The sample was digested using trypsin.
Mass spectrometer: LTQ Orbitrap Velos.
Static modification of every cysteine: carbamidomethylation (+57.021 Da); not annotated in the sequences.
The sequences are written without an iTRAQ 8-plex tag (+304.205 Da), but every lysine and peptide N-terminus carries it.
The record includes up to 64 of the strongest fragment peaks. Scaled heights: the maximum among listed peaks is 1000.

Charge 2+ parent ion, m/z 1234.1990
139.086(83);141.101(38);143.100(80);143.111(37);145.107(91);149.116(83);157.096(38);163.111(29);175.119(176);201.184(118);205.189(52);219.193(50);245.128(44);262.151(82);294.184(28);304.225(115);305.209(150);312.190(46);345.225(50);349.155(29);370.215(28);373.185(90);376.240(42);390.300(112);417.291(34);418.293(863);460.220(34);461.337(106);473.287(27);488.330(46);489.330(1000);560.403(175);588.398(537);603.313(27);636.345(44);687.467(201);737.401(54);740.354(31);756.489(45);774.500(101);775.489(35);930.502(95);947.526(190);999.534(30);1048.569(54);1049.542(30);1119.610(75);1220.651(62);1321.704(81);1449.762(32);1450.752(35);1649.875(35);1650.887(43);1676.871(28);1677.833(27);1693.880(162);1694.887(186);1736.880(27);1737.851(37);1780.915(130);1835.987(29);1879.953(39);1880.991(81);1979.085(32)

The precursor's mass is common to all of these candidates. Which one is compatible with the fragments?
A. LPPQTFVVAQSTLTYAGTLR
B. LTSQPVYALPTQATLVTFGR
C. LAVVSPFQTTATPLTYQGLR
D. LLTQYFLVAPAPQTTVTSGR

LAVVSPFQTTATPLTYQGLR, labeled C. Matching the b and y ions to the spectrum gives 2 for A, 2 for B, 18 for C and 3 for D.

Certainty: very strong
Interpreted peaks: y1 = 175.12; int(PF) = 245.13; whole tag = 305.21; int(TPL) = 312.19; y3 = 345.23; int(PFQ) = 373.19; a1 = 390.30; b1 = 418.29; int(SPFQ) = 460.22; a2 = 461.34; y4 = 473.29; b2 = 489.33; a3 = 560.40; b3 = 588.40; int(PLTYQ) = 603.31; y5 = 636.35; b4 = 687.47; y6 = 737.40; b5-H2O = 756.49; b5 = 774.50; y8-NH3 = 930.50; y8 = 947.53; y9 = 1048.57; y10 = 1119.61; y11 = 1220.65; y12 = 1321.70; y13 = 1449.76; y15-NH3 = 1676.87; y15 = 1693.88; y15 13C = 1694.89; y16 = 1780.92; y17 = 1879.95